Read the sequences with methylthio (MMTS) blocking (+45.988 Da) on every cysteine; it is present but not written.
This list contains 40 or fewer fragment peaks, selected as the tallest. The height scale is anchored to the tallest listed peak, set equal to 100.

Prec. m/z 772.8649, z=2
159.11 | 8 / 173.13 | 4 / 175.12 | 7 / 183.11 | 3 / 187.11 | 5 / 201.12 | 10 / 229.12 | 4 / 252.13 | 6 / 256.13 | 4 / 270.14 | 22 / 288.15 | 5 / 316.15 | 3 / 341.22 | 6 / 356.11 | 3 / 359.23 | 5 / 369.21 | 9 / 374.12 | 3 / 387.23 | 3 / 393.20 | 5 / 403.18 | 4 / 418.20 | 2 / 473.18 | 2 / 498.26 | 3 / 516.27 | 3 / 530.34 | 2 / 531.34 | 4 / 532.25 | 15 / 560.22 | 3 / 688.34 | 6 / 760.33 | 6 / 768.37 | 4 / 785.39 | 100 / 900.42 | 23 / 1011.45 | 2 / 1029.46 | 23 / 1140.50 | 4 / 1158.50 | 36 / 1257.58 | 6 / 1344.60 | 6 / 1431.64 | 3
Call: LSSVEEDPGVNQDR
How sure: secure
Modified residues: none
Molecular formula: C62H101N19O27
Precursor mass error: +2.5 ppm
Explained intensity: 93%
Backbone bonds with an ion: 11 of 13
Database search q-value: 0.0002
Species: Rattus norvegicus
Order not fixed by the main ion series: G9-V10, Q12-D13
Annotation:
159.11 | 8 "internal SV-CO" / 173.13 | 4 "a2" / 175.12 | 7 "y1" / 183.11 | 3 "b2-H2O" / 187.11 | 5 "internal SV" / 201.12 | 10 "b2" / 229.12 | 4 "internal VE" / 252.13 | 6 "?" / 256.13 | 4 "?" / 270.14 | 22 "b3-H2O" / 288.15 | 5 "b3" / 316.15 | 3 "internal SVE" / 341.22 | 6 "?" / 356.11 | 3 "internal EED-H2O" / 359.23 | 5 "a4" / 369.21 | 9 "b4-H2O" / 374.12 | 3 "internal EED" / 387.23 | 3 "b4" / 393.20 | 5 "y7 2+" / 403.18 | 4 "internal SSVE" / 418.20 | 2 "y3" / 473.18 | 2 "internal VEED" / 498.26 | 3 "b5-H2O" / 516.27 | 3 "b5" / 530.34 | 2 "?" / 531.34 | 4 "?" / 532.25 | 15 "y4" / 560.22 | 3 "?" / 688.34 | 6 "y6" / 760.33 | 6 "b7" / 768.37 | 4 "y7-NH3" / 785.39 | 100 "y7" / 900.42 | 23 "y8" / 1011.45 | 2 "y9-H2O" / 1029.46 | 23 "y9" / 1140.50 | 4 "y10-H2O" / 1158.50 | 36 "y10" / 1257.58 | 6 "y11" / 1344.60 | 6 "y12" / 1431.64 | 3 "y13"

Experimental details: Source species: Rattus norvegicus. The sample: strain: BXH6 recombinant inbred; material: liver; genotype: wild type. The digestion used trypsin. Instrument: Orbitrap Exploris 480, HCD.